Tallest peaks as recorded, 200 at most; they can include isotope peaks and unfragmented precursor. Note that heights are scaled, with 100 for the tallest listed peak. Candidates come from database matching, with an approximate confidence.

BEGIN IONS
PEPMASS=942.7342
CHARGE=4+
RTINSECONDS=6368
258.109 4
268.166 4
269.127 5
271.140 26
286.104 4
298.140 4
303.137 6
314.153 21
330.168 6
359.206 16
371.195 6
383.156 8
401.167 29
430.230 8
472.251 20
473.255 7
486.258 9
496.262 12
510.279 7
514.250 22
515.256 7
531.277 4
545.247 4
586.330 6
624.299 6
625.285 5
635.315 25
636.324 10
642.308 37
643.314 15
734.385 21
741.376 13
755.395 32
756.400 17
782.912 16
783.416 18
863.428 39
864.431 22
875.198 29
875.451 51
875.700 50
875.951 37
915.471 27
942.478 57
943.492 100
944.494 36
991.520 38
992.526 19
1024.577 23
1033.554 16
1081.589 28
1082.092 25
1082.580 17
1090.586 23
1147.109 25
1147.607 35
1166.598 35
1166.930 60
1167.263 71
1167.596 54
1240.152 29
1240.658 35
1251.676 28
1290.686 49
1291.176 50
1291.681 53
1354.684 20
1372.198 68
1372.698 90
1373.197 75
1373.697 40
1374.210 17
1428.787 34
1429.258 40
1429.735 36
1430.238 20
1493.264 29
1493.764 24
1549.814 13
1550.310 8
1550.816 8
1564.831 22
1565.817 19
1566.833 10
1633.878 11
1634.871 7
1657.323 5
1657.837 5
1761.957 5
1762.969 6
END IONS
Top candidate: GNVPSSELQIYTWMDATLKELTSLVKEVYPEAR - 0.90
Modifications: none
Elemental formula: C169H267N41O54S
Monoisotopic mass: 3766.9128 Da
Error: -1.3 ppm
Backbone bonds with an ion: 14 of 32
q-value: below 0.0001
Measured neutral mass: 3766.908 Da
Explained peaks:
472.251	y4
635.315	y5
734.385	y6
863.428	y7
991.520	y8
496.262	y8^2
1090.586	y9
1290.686	y11
1633.878	y14
1761.957	y15
1081.589	y19^2
1147.109	y20^2
1240.152	y21^2
1372.198	y23^2
1166.598	y30^3
875.198	y30^4
271.140	b3
298.140	PEA internal
330.168	SEL internal
371.195	ELQ internal
401.167	PSSE internal
514.250	PSSEL internal
642.308	PSSELQ internal
473.255	y4+i
515.256	PSSEL internal+i
636.324	y5+i
643.314	PSSELQ internal+i
864.431	y7+i
875.451	y30^4+i
875.700	y30^4+2i
875.951	y30^4+3i
992.526	y8+i
1082.092	y19^2+i
1147.607	y20^2+i
1166.930	y30^3+i
1167.263	y30^3+2i
1167.596	y30^3+3i
1240.658	y21^2+i
1291.681	y11+i
1372.698	y23^2+i
1373.197	y23^2+2i
1373.697	y23^2+3i
1634.871	y14+i
1762.969	y15+i

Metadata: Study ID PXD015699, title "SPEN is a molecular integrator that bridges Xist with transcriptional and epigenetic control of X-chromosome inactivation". Source species: Mus musculus. The proteins had been digested by trypsin. The spectra come from Q Exactive HF-X, and fragmentation was by HCD.